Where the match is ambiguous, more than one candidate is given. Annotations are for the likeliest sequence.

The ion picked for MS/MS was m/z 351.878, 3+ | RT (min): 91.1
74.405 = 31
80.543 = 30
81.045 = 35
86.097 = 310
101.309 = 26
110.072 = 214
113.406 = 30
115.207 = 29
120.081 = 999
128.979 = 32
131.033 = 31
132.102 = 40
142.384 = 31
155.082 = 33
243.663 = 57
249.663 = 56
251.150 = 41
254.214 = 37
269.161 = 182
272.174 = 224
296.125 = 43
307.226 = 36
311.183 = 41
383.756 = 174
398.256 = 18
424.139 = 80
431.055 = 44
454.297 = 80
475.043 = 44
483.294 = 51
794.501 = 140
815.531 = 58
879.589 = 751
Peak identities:
immonium L/I	86.097
immonium H	110.072
immonium F	120.081
y1	132.102
b2	155.082
y2-18	251.150
y2	269.161
b3	311.183
y4	483.294
Proposed peptide: GPRLFTIHL [99%]
Chemical formula: C50H80N14O11
Matched intensity: 47%
Cleavages seen: 5 of 8
Protein's organism: Homo sapiens
Neutral mass: 1052.612 Da
Order not shown by the fragments: G1-P2, L4-F5, T6-I7

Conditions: Sample species: Homo sapiens. The peptides were analyzed without enzymatic digestion. Run on orbitrap.